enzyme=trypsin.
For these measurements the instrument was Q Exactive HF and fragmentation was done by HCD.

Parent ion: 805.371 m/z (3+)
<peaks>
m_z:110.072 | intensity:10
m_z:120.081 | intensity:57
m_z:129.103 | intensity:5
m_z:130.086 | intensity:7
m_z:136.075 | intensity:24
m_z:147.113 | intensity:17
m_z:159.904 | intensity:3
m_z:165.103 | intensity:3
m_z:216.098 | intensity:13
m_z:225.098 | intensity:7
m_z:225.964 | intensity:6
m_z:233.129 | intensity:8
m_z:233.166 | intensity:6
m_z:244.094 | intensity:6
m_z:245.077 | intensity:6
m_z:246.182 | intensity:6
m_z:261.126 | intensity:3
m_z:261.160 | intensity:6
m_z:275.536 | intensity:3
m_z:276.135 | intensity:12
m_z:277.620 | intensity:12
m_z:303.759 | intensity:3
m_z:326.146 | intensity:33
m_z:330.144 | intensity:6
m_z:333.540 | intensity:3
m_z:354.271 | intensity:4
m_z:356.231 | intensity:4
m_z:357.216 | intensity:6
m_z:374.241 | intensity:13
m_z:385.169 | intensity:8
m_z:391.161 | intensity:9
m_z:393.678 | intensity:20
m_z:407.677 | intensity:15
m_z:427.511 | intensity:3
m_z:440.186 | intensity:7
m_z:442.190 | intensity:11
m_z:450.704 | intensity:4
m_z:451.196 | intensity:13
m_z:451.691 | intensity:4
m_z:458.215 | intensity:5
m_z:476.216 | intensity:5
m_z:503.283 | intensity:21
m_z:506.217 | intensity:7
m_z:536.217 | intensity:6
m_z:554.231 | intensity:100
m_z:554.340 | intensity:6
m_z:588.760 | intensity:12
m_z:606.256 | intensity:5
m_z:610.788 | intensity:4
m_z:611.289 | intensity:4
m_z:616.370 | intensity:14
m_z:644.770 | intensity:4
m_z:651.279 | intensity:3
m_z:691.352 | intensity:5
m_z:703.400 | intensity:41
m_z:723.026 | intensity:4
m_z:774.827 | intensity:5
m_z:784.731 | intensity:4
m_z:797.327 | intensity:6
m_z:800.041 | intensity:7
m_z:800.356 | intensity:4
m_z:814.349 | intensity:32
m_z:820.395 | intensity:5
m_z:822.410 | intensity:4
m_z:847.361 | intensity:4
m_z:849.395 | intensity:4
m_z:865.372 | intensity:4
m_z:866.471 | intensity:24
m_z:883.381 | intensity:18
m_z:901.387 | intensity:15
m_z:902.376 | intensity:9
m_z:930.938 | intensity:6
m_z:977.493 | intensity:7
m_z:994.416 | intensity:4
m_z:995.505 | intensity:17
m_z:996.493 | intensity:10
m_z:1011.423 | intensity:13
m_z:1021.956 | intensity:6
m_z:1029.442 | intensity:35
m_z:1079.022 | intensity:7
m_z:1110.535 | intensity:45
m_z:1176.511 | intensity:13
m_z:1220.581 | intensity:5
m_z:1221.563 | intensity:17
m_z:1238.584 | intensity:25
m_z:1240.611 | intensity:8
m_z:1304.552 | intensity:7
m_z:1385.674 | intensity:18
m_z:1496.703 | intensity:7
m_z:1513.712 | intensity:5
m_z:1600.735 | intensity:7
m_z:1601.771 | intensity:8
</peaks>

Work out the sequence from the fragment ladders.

With a charge of 3+, the precursor at m/z 805.371 amounts to 2413.091 Da as a neutral molecule.

Beginning at water plus a proton (19.018), read the y ions from the C-terminus:
y1 147.113: +128.095 = K
y2 246.182: +99.069 = V
y3 374.241: +128.059 = Q
y4 503.283: +129.042 = E
y5 616.370: +113.087 = L/I
y6 703.400: +87.030 = S
y7 866.471: +163.071 = Y
y8 995.505: +129.034 = E
y9 1110.535: +115.030 = D
y10 1238.584: +128.049 = Q
y12 1513.712: +275.128 = a gap, perhaps F + Q, or K + M(+15.99)
y13 1600.735: +87.023 = S
Taking the last y ion from MH+ leaves 813.36 = residues not identified by this step

b ladder from the N-terminus, baseline proton = 1.007:
b2 225.098: +224.091 = a gap, perhaps H + S
b3 326.146: +101.048 = T
b4 440.186: +114.040 = N
b5 554.231: +114.045 = N
b6 651.279: +97.048 = P
b7 814.349: +163.070 = Y
b8 901.387: +87.038 = S
b9 1029.442: +128.055 = Q
b10 1176.511: +147.069 = F
b11 1304.552: +128.041 = Q

So far the sequence reads [gap 224.091]TNNPYSQFQDEYSLEQVK, with masses in place of the unread parts. L is written for L/I.

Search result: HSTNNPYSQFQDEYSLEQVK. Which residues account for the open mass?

HS weighs 224.091, for the gap of 224.091.
Peptide mass: 2413.082 Da (calculated).

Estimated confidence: 99%
Explained peaks: 110.072 imm(H), 120.081 imm(F), 129.103 y1-H2O, 130.086 y1-NH3, 136.075 imm(Y), 147.113 y1, 216.098 TN internal, 225.098 b2, 233.129 PY-CO internal, 244.094 QD internal, 245.077 DE internal, 246.182 y2, 261.126 PY internal, 276.135 QF internal, 277.620 b5(2+), 326.146 b3, 330.144 TNN internal, 356.231 y3-H2O, 357.216 y3-NH3, 374.241 y3, 391.161 FQD internal, 407.677 b7(2+), 440.186 b4, 442.190 b8-H2O(2+), 451.196 b8(2+), 476.216 PYSQ internal, 503.283 y4, 506.217 b9-H2O(2+), 536.217 b5-H2O, 554.231 b5, 588.760 b10(2+), 610.788 y10-H2O(2+), 611.289 y10-NH3(2+), 616.370 y5, 651.279 b6, 703.400 y6, 774.827 b13(2+), 797.327 b7-NH3, 814.349 b7, 847.361 b14-H2O(2+), 866.471 y7, 883.381 b8-H2O, 901.387 b8, 930.938 y15(2+), 977.493 y8-H2O, 995.505 y8, 1011.423 b9-H2O, 1029.442 b9, 1110.535 y9, 1176.511 b10, 1220.581 y10-H2O, 1221.563 y10-NH3, 1238.584 y10, 1304.552 b11, 1385.674 y11, 1496.703 y12-NH3, 1513.712 y12, 1600.735 y13